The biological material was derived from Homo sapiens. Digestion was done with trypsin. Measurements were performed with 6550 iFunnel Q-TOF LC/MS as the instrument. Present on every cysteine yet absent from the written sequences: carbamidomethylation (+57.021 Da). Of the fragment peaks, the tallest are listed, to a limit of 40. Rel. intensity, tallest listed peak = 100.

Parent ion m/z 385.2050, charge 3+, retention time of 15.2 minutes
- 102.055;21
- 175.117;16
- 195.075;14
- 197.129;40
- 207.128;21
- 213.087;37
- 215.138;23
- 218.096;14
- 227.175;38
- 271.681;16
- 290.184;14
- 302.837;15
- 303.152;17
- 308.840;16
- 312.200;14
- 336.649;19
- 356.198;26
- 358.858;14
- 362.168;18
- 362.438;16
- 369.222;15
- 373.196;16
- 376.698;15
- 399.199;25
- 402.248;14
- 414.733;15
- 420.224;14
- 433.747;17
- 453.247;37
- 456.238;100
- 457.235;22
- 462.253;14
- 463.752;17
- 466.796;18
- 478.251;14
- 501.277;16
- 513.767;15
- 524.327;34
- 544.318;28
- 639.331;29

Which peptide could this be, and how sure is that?
#1 ETGENVLHVR: 99%

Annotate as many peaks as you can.
175.117,y1
524.327,y4
312.200,y5²⁺
369.222,y6²⁺
433.747,y7²⁺
462.253,y8²⁺
453.247,y8-H2O²⁺
213.087,b2-H2O
102.055,a1